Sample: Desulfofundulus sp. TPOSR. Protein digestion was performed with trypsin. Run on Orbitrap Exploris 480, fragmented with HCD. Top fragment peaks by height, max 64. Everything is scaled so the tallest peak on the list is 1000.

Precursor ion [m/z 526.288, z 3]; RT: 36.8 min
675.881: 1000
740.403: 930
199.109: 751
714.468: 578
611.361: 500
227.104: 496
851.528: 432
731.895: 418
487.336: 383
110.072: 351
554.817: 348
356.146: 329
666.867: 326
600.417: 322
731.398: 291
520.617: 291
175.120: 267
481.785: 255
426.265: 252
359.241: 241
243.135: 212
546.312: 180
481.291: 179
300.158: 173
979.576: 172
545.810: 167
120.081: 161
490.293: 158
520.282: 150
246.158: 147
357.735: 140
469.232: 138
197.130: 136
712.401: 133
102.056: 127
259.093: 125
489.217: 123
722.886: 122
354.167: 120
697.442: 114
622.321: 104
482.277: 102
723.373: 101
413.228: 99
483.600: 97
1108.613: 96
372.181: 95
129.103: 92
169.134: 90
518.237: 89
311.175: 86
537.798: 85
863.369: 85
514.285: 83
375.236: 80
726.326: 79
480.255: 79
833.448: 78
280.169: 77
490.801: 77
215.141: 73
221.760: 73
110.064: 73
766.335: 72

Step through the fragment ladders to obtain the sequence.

The precursor at m/z 526.288, charge 3+, has a neutral mass of 1575.842 Da.

y ions: C-terminus first, starting mass water plus a proton (19.018):
y1 175.120: +156.102 = R
y2 246.158: +71.038 = A
y3 359.241: +113.083 = L/I
y4 487.336: +128.095 = K
y5 600.417: +113.081 = L/I
y6 714.468: +114.051 = N
y7 851.528: +137.060 = H
y8 979.576: +128.048 = Q
y9 1108.613: +129.037 = E
Remainder from the last y ion to MH+: 468.24 = a gap (residues unknown)

In the b series, reading runs from the N-terminus and begins at a proton (1.007):
b2 227.104: +226.097 = tentatively E + P, order unknown
b3 356.146: +129.042 = E
b4 469.232: +113.086 = L/I
b6 726.326: +257.094 = tentatively E + Q, order unknown

Partial sequence: <226.097>ELEQHNLKLAR. L = Leu or Ile.

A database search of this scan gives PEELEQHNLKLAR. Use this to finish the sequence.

PE weighs 226.095, for the gap of 226.097.
Peptide mass: 1575.837 Da (calculated).

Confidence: 99%
Fragment annotation:
ion	m/z
y11++	675.881
y12++	740.403
a2	199.109
y6	714.468
y10++	611.361
b2	227.104
y7	851.528
y12-NH3++	731.895
y4	487.336
immonium H	110.072
y9++	554.817
b3	356.146
y11-H2O++	666.867
y5	600.417
y12-H2O++	731.398
prec-NH3+++	520.617
y1	175.120
y8-NH3++	481.785
y7++	426.265
y3	359.241
int EL	243.135
y9-NH3++	546.312
y8	979.576
y9-H2O++	545.810
y8++	490.293
prec-H2O+++	520.282
y2	246.158
y6++	357.735
b4	469.232
immonium E	102.056
int EE	259.093
b8++	489.217
y6-NH3	697.442
y9	1108.613
b6	726.326
int EL-CO	215.141